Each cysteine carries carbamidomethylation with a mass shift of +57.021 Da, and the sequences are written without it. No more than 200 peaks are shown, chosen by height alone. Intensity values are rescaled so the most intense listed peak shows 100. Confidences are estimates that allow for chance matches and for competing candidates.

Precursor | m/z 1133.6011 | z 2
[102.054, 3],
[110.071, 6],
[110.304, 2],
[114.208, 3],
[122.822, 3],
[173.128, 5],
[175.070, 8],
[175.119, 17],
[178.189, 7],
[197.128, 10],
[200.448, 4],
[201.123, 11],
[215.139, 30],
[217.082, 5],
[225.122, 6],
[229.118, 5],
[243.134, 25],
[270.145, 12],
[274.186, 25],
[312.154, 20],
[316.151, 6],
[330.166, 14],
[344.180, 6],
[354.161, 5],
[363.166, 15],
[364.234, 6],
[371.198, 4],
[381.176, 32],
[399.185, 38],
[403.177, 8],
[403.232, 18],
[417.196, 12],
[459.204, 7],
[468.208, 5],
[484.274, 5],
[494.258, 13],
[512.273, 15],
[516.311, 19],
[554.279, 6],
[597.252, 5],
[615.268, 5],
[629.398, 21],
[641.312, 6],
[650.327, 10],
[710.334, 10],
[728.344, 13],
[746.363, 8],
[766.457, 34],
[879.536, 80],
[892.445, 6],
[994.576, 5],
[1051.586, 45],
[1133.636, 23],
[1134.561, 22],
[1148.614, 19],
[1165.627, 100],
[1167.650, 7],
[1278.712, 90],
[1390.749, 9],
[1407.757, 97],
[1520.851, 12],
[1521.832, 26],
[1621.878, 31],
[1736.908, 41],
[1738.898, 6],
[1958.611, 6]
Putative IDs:
1. ELSSIDTLEINGDIHLLEVR (prob. 0.99)
Calculated monoisotopic mass: 2265.1852 Da
Error: +1.1 ppm
Intensity explained: 77%
Precursor neutral mass: 2265.188 Da
Order not shown by the fragments: E1-L2
Peak labels: 102.054 a1, 110.071 H immonium, 173.128 int LS-CO, 175.070 int SS, 175.119 y1, 201.123 int LS, 215.139 a2, 217.082 int DT, 225.122 b2-H2O, 229.118 int ID, 243.134 b2, 274.186 y2, 312.154 b3-H2O, 316.151 int SID, 330.166 b3, 344.180 int TLE, 364.234 int IHL, 399.185 b4-H2O, 403.232 y3, 417.196 b4, 459.204 int DTLE, 512.273 b5-H2O, 516.311 y4, 629.398 y5, 728.344 b7-H2O, 746.363 b7, 766.457 y6, 879.536 y7, 994.576 y8, 1051.586 y9, 1148.614 y10-NH3, 1165.627 y10, 1278.712 y11, 1390.749 y12-NH3, 1407.757 y12, 1520.851 y13, 1621.878 y14, 1736.908 y15

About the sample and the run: Proteolysis: trypsin. Spectrometer: Orbitrap Fusion Lumos.